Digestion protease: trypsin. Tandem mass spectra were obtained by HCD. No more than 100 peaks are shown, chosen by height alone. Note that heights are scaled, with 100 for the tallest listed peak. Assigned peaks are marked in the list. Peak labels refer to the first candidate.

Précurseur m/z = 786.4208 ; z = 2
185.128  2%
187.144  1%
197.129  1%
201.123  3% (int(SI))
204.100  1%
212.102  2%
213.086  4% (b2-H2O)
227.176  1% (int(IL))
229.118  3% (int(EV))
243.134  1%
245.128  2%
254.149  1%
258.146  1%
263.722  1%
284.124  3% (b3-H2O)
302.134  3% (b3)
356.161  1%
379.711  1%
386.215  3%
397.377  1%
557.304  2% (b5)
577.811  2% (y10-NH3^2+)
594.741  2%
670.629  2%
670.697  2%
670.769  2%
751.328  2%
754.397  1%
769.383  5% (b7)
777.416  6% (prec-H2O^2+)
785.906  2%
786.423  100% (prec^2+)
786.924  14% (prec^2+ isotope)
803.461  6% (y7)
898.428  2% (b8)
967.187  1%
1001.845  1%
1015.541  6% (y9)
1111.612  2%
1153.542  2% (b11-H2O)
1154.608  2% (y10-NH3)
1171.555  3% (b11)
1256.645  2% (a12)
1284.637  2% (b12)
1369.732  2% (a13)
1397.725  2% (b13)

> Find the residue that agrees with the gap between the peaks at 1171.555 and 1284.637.
The gap comes to 113.082. The residue that fits is leucine or isoleucine (L/I), residue mass 113.084.

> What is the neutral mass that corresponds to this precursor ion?
(m/z − 1.00728) × 2 = 1570.827 Da.

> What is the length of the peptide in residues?
Residues: 14.

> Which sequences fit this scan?
(+42.01)-STAVRPDEVSSILR
Confidence in the match: firm, 99%

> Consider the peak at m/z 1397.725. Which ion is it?
m/z 1397.725 is identified as b13, representing the first 13 residues (STAVRPDEVSSIL), charge 1+.

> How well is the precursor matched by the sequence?
We calculate m/z 786.4230, so the error is -2.8 ppm.

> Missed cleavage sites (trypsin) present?
No missed cleavages.